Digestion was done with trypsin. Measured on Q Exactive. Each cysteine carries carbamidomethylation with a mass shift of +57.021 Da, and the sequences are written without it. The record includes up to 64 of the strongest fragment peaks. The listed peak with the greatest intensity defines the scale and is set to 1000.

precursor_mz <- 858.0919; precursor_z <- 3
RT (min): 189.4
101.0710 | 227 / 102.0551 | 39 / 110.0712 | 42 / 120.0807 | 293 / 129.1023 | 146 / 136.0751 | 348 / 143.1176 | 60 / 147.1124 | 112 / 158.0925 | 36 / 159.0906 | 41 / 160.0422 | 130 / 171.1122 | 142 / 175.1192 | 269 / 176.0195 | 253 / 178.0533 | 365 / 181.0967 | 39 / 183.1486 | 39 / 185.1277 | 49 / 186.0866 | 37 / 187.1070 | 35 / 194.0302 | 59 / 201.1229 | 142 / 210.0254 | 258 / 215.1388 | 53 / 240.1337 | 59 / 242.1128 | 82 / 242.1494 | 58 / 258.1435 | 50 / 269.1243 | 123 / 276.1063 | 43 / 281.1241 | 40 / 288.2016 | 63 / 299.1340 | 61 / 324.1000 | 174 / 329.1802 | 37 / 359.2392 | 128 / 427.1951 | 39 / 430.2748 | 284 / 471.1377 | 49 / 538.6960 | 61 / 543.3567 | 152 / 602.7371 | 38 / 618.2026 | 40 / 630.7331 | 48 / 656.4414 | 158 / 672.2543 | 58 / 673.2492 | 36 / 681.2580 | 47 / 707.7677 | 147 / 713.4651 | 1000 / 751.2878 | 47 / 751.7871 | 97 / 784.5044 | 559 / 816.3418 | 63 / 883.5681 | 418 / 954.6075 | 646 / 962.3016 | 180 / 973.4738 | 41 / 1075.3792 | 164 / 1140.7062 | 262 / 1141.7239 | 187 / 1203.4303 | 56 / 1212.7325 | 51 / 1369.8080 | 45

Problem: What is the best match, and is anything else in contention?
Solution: {"YCM[Oxidation]FNDDIQGTASVAVAGILAALR": "90%"}

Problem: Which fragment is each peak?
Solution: 175.1192 is y1, 288.2016 is y2, 359.2392 is y3, 430.2748 is y4, 543.3567 is y5, 656.4414 is y6, 713.4651 is y7, 784.5044 is y8, 883.5681 is y9, 954.6075 is y10, 1140.7062 is y12, 1369.8080 is y15, 324.1000 is b2, 471.1377 is b3, 618.2026 is b4, 962.3016 is b7, 1075.3792 is b8, 1203.4303 is b9, 158.0925 is y1-NH3, 143.1176 is internal VA-CO, 171.1122 is internal VA, 185.1277 is internal LA, 186.0866 is internal QG, 187.1070 is internal SV, 240.1337 is internal ASV-H2O, 242.1494 is internal IQ, 258.1435 is internal ASV, 329.1802 is internal ASVA, 101.0710 is immonium Q, 120.0807 is immonium F, 136.0751 is immonium Y